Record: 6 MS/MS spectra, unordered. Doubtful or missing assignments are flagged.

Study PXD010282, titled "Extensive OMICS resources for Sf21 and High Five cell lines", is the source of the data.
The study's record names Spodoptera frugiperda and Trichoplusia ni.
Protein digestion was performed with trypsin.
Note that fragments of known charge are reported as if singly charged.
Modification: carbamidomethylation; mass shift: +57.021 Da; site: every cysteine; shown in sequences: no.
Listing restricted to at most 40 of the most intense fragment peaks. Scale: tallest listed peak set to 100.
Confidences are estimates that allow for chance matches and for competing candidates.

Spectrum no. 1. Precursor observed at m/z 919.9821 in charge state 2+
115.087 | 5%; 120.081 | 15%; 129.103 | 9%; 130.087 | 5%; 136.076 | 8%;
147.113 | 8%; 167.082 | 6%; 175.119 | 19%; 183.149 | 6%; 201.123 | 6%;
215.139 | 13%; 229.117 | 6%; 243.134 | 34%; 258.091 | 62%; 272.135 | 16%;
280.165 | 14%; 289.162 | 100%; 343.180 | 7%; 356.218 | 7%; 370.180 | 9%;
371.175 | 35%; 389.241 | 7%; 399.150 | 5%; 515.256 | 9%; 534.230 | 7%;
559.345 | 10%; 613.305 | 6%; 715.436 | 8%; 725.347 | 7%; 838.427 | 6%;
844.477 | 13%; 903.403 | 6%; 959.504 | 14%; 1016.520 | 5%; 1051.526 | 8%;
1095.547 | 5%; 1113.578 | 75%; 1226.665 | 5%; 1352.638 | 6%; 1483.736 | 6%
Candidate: unassigned
Precursor neutral mass: 1837.950 Da

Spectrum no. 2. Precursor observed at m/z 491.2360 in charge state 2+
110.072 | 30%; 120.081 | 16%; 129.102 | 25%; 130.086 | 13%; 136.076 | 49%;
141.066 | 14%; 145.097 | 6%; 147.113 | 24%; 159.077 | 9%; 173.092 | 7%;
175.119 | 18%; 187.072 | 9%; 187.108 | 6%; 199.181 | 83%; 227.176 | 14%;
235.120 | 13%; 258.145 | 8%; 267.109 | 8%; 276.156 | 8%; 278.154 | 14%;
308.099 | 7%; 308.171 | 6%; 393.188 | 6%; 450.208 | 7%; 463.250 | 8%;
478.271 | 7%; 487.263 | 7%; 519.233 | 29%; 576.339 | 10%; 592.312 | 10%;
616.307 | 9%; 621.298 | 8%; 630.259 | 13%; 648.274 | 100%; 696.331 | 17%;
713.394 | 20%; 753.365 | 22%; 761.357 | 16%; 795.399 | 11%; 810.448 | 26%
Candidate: unidentified
Precursor neutral mass: 980.457 Da

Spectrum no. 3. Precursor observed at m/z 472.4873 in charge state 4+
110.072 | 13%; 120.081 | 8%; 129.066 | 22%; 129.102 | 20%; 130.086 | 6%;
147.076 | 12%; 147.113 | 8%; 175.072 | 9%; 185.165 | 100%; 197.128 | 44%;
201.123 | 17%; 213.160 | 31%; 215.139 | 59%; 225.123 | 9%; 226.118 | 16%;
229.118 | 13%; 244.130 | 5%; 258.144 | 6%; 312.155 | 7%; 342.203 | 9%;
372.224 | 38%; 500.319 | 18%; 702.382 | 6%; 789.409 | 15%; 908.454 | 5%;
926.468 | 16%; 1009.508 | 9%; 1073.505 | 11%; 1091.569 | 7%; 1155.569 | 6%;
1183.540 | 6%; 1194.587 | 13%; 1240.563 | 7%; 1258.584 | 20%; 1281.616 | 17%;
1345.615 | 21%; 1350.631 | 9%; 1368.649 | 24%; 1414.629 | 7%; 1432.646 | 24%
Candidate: LVEISSGQM(ox)HSSDKPQK
Certainty: 99%
Could also be: none found
Elemental formula: C78H131N23O29S
Precursor neutral mass: 1885.920 Da
Order not shown by the fragments: L1-V2, G7-Q8, S12-D13, P15-Q16
Matched peaks: 110.072 -> H immonium, 129.102 -> y1-H2O, 130.086 -> y1-NH3, 147.076 -> internal SS-CO, 147.113 -> y1, 175.072 -> internal SS, 185.165 -> a2, 201.123 -> internal IS, 213.160 -> b2, 226.118 -> internal PQ, 229.118 -> internal VE, 244.130 -> internal DK, 258.144 -> y2-NH3, 342.203 -> b3, 372.224 -> y3, 500.319 -> y4, 702.382 -> y6, 789.409 -> y7, 908.454 -> y8-H2O, 926.468 -> y8, 1009.508 -> y9-CH4SO, 1073.505 -> y9, 1194.587 -> y11-CH4SO, 1240.563 -> y11-H2O, 1258.584 -> y11, 1281.616 -> y12-CH4SO, 1345.615 -> y12, 1368.649 -> y13-CH4SO, 1414.629 -> y13-H2O, 1432.646 -> y13

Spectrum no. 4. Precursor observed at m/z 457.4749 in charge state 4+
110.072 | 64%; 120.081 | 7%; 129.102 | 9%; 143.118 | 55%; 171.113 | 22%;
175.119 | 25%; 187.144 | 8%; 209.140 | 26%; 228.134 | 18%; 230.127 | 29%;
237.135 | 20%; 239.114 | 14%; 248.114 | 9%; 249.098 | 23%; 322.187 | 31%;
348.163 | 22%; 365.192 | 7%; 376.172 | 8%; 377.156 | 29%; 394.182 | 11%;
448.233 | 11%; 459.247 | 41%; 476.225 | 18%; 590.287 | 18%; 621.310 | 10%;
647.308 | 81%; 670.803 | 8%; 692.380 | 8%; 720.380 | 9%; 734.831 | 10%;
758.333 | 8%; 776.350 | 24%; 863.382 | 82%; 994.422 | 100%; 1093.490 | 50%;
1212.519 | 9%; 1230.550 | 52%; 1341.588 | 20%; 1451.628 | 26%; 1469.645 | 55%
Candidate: IGGIQQHVMSEGMHFR
Certainty: 99%
Could also be: none found
Elemental formula: C78H123N25O22S2
Precursor neutral mass: 1825.870 Da
Order not shown by the fragments: I1-G2, I4-Q6
Matched peaks: 110.072 -> H immonium, 120.081 -> F immonium, 143.118 -> a2, 171.113 -> b2, 175.119 -> y1, 209.140 -> internal HV-CO, 228.134 -> b3, 230.127 -> y3^2, 237.135 -> internal HV, 322.187 -> y2, 365.192 -> internal QHV, 394.182 -> internal QQH, 459.247 -> y3, 590.287 -> y4, 647.308 -> y5, 670.803 -> y11-H2O^2, 734.831 -> y12-H2O^2, 758.333 -> y6-H2O, 776.350 -> y6, 863.382 -> y7, 994.422 -> y8, 1093.490 -> y9, 1230.550 -> y10, 1341.588 -> y11-NH3, 1469.645 -> y12-NH3

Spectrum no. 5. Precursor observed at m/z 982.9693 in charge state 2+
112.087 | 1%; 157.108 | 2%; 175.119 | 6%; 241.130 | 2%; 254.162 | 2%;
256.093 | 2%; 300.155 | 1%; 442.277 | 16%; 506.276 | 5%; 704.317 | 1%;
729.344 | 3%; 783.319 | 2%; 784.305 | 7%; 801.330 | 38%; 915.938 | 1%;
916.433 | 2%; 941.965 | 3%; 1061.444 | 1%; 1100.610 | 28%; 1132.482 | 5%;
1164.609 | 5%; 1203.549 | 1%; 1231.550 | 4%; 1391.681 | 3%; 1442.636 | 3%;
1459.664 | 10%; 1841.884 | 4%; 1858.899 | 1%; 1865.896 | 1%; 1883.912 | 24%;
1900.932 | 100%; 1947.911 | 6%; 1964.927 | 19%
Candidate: RPASNCDPYAVIDALM(ox)R
Certainty: 90%
Could also be: none found
Elemental formula: C82H133N25O27S2
Precursor neutral mass: 1963.924 Da
Order not shown by the fragments: R1-P2, A3-D7, P8-Y9, I12-D13, A14-M16
Matched peaks: 112.087 -> R-NH3 immonium, 157.108 -> y1-H2O, 175.119 -> y1, 254.162 -> b2, 300.155 -> internal IDA, 442.277 -> y4-CH4SO, 506.276 -> y4, 783.319 -> b7-H2O, 784.305 -> b7-NH3, 801.330 -> b7, 1061.444 -> b9, 1100.610 -> y10-CH4SO, 1132.482 -> b10, 1164.609 -> y10, 1231.550 -> b11, 1442.636 -> b13-NH3, 1459.664 -> b13, 1964.927 -> parent

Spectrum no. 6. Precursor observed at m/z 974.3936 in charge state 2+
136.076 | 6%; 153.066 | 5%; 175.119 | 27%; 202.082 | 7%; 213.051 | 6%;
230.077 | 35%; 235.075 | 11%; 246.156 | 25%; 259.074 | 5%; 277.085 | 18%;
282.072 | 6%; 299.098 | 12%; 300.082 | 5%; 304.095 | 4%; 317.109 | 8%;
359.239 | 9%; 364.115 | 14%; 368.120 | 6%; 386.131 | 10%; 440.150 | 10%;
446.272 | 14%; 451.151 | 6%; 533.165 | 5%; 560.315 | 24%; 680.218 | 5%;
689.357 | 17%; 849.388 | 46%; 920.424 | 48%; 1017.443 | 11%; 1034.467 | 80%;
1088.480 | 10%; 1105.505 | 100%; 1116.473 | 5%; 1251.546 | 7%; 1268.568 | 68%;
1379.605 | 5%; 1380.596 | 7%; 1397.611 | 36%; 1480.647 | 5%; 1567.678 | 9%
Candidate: NDSSM(ox)EYANACENSIAR
Certainty: 99%
Could also be: none found
Elemental formula: C75H118N24O33S2
Organism: Spodoptera frugiperda
Precursor neutral mass: 1946.773 Da
Order not shown by the fragments: N1-D2, S4-M5
Matched peaks: 136.076 -> Y immonium, 175.119 -> y1, 202.082 -> a2, 213.051 -> b2-NH3, 230.077 -> b2, 235.075 -> internal SM(ox), 246.156 -> y2, 259.074 -> internal M(ox)E-H2O, 277.085 -> internal M(ox)E, 299.098 -> b3-H2O, 300.082 -> b3-NH3, 317.109 -> b3, 359.239 -> y3, 364.115 -> internal SM(ox)E, 386.131 -> b4-H2O, 440.150 -> internal M(ox)EY, 446.272 -> y4, 451.151 -> internal SSM(ox)E, 533.165 -> b5-H2O, 560.315 -> y5, 680.218 -> b6, 689.357 -> y6, 849.388 -> y7, 920.424 -> y8, 1017.443 -> y9-NH3, 1034.467 -> y9, 1088.480 -> y10-NH3, 1105.505 -> y10, 1251.546 -> y11-NH3, 1268.568 -> y11, 1379.605 -> y12-H2O, 1380.596 -> y12-NH3, 1397.611 -> y12, 1480.647 -> y13-CH4SO, 1567.678 -> y14-CH4SO